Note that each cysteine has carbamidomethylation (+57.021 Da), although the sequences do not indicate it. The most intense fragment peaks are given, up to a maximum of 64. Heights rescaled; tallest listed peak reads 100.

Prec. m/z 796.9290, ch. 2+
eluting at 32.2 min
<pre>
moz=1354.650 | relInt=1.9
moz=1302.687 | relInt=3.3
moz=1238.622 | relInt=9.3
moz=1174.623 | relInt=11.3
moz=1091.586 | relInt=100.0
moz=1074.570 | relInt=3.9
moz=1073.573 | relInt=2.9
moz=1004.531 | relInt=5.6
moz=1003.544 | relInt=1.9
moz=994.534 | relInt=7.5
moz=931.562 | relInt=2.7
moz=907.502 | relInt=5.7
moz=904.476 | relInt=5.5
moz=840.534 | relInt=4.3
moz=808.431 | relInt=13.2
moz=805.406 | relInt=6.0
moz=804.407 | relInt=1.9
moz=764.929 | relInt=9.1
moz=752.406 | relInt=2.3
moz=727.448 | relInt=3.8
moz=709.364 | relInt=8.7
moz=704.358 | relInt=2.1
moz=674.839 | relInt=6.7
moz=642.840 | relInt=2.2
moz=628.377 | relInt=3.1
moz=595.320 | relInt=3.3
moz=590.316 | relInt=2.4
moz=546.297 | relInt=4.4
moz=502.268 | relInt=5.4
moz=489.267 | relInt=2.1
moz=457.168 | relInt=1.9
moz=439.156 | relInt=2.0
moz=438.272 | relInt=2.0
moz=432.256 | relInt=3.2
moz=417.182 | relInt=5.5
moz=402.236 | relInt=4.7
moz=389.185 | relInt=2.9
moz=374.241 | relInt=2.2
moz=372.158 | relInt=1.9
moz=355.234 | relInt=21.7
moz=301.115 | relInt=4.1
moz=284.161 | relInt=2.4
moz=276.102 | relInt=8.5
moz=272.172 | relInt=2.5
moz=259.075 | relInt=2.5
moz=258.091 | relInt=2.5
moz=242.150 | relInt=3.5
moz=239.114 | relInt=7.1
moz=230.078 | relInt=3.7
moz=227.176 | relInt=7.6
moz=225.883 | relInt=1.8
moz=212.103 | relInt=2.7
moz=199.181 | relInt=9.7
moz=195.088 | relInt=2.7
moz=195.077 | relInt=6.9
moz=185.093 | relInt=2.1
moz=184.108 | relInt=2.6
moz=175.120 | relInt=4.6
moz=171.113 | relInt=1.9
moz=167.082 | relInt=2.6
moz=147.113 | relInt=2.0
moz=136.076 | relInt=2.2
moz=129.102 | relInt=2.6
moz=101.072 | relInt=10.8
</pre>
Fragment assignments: y1 (175.12); y4 (432.26); y5 (595.32); y6 (709.36); y7 (808.43); y8 (907.50); y9 (994.53); y10 (1091.59); y10(2+) (546.30); y11 (1238.62); b2 (227.18); b3 (355.23); b4 (502.27); y10-18 (1073.57); y11-64 (1174.62); y12-64 (1302.69); y12-18(2+) (674.84); b4-64 (438.27); a2 (199.18); precursor-64(2+) (764.93); int PS-18 (167.08); int GL (171.11); int PS (185.09); int LQ (242.15); int QM[+15.9949] (276.10); int PSV (284.16); int LQM[+15.9949] (389.19); imm(Q) (101.07); imm(Y) (136.08); y10-18+i (1074.57)
Candidates, best first:
1) LLQM[+15.9949]PSVVNYSGLR	99%
PTMs: oxidation on M4; Formula: C70H117N19O21S; Theoretical neutral mass: 1591.8392 Da; Precursor error: +2.7 ppm; Matched intensity: 72%; Bond coverage: 10 of 13; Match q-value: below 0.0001; Protein match: Inverted formin-2 (Inf2, Q0GNC1); Position in protein: 41-54

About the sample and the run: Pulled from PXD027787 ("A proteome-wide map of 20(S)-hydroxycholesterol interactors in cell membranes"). Sample source (organism): Mus musculus. A biotinylated, photoreactive chemoproteomics probe mimicking the osteogenic oxysterol 20(S)-hydroxycholesterol was used to map its protein interactors in membranes of living mouse fibroblasts. Probe pulldowns with competition by 20(S)-hydroxycholesterol and related sterols were quantified by TMT multiplexing or label-free analysis. Proteolysis: trypsin. Fragmentation mode: HCD.